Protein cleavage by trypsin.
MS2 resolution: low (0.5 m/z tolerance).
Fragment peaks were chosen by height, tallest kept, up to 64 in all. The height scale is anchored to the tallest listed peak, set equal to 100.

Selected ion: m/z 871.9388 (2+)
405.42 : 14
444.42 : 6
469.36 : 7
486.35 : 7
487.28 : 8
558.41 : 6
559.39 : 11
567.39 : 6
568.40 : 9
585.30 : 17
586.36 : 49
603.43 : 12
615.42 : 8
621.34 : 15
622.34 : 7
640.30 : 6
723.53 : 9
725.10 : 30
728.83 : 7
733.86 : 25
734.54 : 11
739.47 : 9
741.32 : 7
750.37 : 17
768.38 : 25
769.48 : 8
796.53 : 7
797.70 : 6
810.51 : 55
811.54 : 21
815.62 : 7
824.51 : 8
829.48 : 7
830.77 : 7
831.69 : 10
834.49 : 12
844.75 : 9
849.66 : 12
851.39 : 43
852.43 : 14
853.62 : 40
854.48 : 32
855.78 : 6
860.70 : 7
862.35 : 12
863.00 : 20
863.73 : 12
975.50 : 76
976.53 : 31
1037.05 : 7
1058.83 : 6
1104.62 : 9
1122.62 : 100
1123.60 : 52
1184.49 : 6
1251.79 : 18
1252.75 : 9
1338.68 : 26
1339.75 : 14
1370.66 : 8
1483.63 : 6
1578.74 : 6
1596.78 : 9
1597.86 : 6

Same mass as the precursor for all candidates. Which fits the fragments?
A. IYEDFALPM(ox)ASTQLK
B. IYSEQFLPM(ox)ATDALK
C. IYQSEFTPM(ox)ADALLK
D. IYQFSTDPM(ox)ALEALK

C, IYQSEFTPM(ox)ADALLK.

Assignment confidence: 0.99
Identified fragments: 444.42 -> y4, 559.39 -> y5, 975.50 -> y9, 1122.62 -> y10, 1251.79 -> y11, 1338.68 -> y12, 733.86 -> y13^2, 815.62 -> y14^2, 405.42 -> b3, 621.34 -> b5, 768.38 -> b6, 1184.49 -> b10, 1370.66 -> b12, 1483.63 -> b13, 1596.78 -> b14, 1104.62 -> y10-H2O, 725.10 -> y13-H2O^2, 603.43 -> b5-H2O, 750.37 -> b6-H2O, 851.39 -> b7-H2O, 1578.74 -> b14-H2O, 863.00 -> precursor-H2O^2, 622.34 -> b5+i, 769.48 -> b6+i, 976.53 -> y9+i, 1123.60 -> y10+i, 1252.75 -> y11+i, 1339.75 -> y12+i, 1597.86 -> b14+i